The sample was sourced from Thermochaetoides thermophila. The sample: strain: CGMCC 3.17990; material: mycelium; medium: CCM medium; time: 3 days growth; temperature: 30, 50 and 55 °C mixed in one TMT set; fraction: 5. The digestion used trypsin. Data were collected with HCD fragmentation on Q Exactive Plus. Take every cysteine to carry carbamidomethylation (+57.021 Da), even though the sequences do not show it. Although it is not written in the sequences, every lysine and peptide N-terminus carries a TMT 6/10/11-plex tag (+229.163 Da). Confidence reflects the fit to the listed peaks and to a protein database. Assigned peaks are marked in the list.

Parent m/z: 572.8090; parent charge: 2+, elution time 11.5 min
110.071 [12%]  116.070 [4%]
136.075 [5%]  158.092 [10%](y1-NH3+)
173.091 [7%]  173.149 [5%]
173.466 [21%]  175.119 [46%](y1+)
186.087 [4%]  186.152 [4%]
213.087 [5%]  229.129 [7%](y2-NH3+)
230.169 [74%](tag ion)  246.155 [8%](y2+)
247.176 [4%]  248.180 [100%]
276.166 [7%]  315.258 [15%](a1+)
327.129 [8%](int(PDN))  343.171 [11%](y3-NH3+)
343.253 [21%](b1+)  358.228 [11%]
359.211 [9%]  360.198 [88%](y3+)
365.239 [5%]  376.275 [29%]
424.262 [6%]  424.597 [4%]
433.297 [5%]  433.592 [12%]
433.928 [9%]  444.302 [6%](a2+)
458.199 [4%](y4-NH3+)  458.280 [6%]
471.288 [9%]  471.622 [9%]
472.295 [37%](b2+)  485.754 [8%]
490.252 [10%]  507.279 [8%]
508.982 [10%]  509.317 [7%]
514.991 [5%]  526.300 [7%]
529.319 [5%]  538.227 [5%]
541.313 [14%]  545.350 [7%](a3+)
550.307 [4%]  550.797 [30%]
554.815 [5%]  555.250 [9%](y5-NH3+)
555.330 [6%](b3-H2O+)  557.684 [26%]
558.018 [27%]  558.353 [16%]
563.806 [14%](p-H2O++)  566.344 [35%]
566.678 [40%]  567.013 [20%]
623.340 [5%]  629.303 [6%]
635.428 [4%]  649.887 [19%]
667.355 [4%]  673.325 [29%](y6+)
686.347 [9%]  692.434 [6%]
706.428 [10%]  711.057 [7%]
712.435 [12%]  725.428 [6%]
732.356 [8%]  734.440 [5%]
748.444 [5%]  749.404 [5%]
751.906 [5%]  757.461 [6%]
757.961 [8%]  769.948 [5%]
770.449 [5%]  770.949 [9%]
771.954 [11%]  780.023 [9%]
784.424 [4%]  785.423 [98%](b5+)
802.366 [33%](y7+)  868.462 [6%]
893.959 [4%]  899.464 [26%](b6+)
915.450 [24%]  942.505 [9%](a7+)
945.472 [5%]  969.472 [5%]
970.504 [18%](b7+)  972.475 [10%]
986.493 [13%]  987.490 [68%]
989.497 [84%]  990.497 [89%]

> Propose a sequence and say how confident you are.
LETPDNAR
Probability correct: 0.95
Next best: nothing close